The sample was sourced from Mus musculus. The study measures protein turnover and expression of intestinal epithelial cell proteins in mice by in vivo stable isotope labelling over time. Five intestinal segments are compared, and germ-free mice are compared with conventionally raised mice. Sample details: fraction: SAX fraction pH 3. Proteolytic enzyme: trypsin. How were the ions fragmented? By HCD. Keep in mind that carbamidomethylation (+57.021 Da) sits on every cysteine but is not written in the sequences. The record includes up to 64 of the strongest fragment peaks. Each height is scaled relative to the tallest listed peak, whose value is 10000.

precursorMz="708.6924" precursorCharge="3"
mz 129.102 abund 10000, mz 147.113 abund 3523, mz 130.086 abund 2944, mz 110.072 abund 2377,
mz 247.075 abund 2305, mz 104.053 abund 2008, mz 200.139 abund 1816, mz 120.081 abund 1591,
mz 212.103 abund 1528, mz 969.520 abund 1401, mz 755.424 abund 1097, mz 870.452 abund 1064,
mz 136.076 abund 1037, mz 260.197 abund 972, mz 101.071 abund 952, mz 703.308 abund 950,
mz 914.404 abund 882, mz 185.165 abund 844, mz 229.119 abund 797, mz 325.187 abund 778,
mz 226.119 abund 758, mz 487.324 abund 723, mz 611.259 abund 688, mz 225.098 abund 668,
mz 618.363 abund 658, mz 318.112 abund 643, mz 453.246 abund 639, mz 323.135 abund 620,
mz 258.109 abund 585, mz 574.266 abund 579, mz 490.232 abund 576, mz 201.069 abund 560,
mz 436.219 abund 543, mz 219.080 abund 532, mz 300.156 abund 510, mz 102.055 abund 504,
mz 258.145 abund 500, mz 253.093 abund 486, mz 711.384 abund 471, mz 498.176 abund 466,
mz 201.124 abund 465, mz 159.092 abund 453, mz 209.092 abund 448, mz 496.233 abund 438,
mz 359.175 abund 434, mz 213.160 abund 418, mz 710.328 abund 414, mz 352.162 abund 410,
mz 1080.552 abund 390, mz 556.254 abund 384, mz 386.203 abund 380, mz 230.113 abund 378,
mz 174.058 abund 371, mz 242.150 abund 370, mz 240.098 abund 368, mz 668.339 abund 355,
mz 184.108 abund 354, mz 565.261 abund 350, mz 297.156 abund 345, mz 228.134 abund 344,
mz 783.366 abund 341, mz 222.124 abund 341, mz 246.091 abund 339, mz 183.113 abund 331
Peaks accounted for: y1 +K 147.11; y2 +L 260.20; y4 +NL 487.32; y5 +M 618.36; y6 +H 755.42; y7 +D 870.45; y8 +V 969.52; y12++ 711.38; b2 +MD 247.08; b3 +A 318.11; b5 +KQ 574.27; b6 +E 703.31; b6++ 352.16; b8 +PN 914.40; y1-H2O 129.10; y1-NH3 130.09; y9-NH3 1080.55; b5-H2O 556.25; a2 219.08; internal PN-CO 184.11; internal AK 200.14; internal PN 212.10; internal DH-CO 225.10; internal NL 228.13; internal QE-CO 230.11; internal QE-H2O 240.10; internal LQ 242.15; internal MN 246.09; internal DH 253.09; internal QE 258.11; internal PNL 325.19; internal MNL 359.18; internal KQE 386.20; internal PNLQ 453.25; internal HMNL 496.23; internal DHMN 498.18; immonium Q 101.07; immonium E 102.06; immonium M 104.05; immonium H 110.07
Top hit: MDAKQEPNLQVDHMNLLK
ID confidence: very high
Mods: none
Formula: C90H150N26O29S2
Species: Mus musculus
Stretches of unproven order: M1-D2, K4-Q5, P7-N8, L9-Q10, N15-L16